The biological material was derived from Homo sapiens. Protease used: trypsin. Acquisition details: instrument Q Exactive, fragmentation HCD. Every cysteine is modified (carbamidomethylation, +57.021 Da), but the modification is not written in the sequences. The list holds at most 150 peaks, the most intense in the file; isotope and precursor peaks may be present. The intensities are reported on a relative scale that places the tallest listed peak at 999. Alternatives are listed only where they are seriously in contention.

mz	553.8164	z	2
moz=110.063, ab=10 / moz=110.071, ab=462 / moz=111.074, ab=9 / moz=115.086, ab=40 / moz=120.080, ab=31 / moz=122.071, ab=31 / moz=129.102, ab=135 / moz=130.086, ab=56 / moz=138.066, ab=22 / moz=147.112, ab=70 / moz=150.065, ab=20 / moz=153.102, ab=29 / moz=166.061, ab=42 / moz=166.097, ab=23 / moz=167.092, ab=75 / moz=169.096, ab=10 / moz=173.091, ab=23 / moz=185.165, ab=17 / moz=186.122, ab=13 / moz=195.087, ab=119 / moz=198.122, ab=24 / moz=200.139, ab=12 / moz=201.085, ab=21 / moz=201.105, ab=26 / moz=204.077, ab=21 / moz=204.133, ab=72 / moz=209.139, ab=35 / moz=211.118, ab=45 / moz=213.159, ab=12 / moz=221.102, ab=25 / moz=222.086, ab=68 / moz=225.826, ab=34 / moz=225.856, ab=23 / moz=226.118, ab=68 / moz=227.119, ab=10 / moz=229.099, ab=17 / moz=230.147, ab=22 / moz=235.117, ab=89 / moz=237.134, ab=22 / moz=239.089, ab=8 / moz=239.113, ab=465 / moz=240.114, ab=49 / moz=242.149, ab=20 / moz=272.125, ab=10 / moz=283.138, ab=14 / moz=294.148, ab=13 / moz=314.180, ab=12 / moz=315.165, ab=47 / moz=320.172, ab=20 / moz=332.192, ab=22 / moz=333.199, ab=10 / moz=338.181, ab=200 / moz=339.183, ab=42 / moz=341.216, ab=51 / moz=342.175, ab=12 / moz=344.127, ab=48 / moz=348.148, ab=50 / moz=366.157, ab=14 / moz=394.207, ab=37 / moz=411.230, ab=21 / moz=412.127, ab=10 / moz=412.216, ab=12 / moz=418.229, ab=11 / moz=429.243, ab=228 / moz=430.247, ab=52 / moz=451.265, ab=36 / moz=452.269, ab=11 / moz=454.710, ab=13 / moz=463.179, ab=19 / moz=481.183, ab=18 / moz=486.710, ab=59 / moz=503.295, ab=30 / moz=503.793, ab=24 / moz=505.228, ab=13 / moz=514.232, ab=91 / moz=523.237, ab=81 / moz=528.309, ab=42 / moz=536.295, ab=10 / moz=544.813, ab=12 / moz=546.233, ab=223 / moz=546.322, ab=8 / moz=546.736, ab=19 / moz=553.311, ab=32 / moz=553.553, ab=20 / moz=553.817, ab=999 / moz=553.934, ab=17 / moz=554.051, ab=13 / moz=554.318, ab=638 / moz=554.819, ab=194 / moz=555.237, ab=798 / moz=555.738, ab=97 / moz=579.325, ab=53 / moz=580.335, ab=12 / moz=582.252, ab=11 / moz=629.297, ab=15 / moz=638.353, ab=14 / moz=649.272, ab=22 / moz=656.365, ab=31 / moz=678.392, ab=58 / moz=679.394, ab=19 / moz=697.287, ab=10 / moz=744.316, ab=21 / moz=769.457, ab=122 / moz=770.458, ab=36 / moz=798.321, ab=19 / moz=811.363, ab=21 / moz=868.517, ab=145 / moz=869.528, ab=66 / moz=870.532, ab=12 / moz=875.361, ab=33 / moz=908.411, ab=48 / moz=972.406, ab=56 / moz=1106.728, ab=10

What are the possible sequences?
THVIQVPQGK
Posterior probability: 0.99

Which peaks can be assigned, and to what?
| m/z | ion |
|---|---|
| 110.071 | H immonium |
| 111.074 | H immonium iso1 |
| 129.102 | y1-18 |
| 130.086 | y1-17 |
| 147.112 | y1 |
| 185.165 | int(VI-28) |
| 186.122 | y2-18 |
| 198.122 | int(PQ-28) |
| 204.133 | y2 |
| 209.139 | int(HV-28) |
| 211.118 | a2 |
| 213.159 | int(VI) |
| 221.102 | b2-18 |
| 226.118 | int(PQ) |
| 227.119 | int(PQ) iso1 |
| 237.134 | int(HV) |
| 239.113 | b2 |
| 240.114 | b2 iso1 |
| 242.149 | int(IQ) |
| 283.138 | int(PQG) |
| 314.180 | y3-18 |
| 315.165 | y3-17 |
| 320.172 | b3-18 |
| 332.192 | y3 |
| 338.181 | b3 |
| 339.183 | b3 iso1 |
| 341.216 | int(VIQ) |
| 411.230 | y4-18 |
| 412.216 | y4-17 |
| 429.243 | y4 |
| 430.247 | y4 iso1 |
| 451.265 | b4 |
| 452.269 | b4 iso1 |
| 503.295 | y9^2 |
| 503.793 | y9^2 iso1 |
| 528.309 | y5 |
| 544.813 | prec-18^2 |
| 553.817 | prec^2 |
| 554.318 | prec^2 iso1 |
| 554.819 | prec^2 iso2 |
| 579.325 | b5 |
| 656.365 | y6 |
| 678.392 | b6 |
| 679.394 | b6 iso1 |
| 769.457 | y7 |
| 770.458 | y7 iso1 |
| 868.517 | y8 |
| 869.528 | y8 iso1 |
| 870.532 | y8 iso2 |

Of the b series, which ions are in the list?
b2, b3, b4, b5 and b6.

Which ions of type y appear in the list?
y1, y2, y3, y4, y5, y6, y7, y8 and y9.